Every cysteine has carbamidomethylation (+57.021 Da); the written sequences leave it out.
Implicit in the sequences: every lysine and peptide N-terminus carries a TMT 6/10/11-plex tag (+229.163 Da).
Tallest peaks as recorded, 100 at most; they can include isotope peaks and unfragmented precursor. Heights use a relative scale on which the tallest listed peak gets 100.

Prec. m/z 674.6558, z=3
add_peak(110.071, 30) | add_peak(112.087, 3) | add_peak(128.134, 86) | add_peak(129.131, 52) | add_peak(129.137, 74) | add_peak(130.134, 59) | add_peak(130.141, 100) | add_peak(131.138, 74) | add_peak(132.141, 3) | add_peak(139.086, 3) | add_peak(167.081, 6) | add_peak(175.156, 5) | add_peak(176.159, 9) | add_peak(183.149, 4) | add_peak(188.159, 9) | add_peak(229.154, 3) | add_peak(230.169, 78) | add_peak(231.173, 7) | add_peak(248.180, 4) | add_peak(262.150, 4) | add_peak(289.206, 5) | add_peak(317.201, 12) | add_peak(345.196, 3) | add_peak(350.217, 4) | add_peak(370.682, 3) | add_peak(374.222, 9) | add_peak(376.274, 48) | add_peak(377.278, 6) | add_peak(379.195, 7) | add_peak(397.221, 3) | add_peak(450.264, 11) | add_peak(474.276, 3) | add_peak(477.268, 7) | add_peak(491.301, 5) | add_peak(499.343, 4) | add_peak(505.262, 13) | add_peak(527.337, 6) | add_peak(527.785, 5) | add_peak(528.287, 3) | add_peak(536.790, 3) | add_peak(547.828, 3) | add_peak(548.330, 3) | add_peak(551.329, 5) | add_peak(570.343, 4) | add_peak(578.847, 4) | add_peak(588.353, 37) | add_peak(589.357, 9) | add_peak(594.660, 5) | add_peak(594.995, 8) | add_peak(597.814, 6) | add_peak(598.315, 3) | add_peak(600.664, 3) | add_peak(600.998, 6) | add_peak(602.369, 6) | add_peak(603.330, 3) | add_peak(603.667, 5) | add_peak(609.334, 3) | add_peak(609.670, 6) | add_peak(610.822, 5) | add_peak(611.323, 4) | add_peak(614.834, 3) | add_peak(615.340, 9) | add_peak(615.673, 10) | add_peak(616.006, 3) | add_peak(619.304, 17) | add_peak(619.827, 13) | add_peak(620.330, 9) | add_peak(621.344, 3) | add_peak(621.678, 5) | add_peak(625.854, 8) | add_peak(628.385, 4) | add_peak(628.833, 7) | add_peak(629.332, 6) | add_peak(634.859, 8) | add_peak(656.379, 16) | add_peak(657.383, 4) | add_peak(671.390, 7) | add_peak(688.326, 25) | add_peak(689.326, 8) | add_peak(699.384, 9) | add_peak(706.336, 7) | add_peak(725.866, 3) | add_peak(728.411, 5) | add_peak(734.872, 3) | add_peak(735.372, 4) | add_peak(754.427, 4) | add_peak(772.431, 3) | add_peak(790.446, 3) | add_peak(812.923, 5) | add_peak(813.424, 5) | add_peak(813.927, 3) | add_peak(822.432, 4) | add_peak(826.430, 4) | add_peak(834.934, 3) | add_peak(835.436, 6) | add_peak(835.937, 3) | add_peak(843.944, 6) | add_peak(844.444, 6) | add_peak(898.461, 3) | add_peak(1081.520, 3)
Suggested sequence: SGMNS(ph)PLRTT(ph)PDK
Confidence: tentative
Next best: SGMNSPLRT(ph)T(ph)PDK, speculative; SGMNS(ph)PLRT(ph)TPDK, speculative
Taxon: Homo sapiens
Precursor neutral mass: 2020.946 Da
Ion assignments under the best match: R-17 immonium 112.087; reporter ion 128.134; reporter ion 129.131; reporter ion 129.137; reporter ion 130.134; reporter ion 130.141; reporter ion 131.138; reporter ion isotope 132.141; whole tag 230.169; whole tag isotope 231.173; a1 289.206; b1 317.201; b2 374.222; y1 376.274; y1 isotope 377.278; y2-17 474.276; a3 477.268; y2 491.301; b3 505.262; b8-98(2+) 527.785; b8-98(2+) isotope 528.287; y3-18 570.343; y3 588.353; y3 isotope 589.357; b4 619.304; y4-98 671.390; b5-98 688.326; b5-98 isotope 689.326; y5-98 772.431; b7-98 898.461

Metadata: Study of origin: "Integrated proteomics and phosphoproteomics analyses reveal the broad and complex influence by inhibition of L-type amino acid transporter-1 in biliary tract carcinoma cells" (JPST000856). Source organism: Homo sapiens. Sample conditions: strain: KKU-100; material: biliary tract cancer cells; extract: IMAC phosphopeptide enrichment. The protease used was trypsin. Acquired on Q Exactive.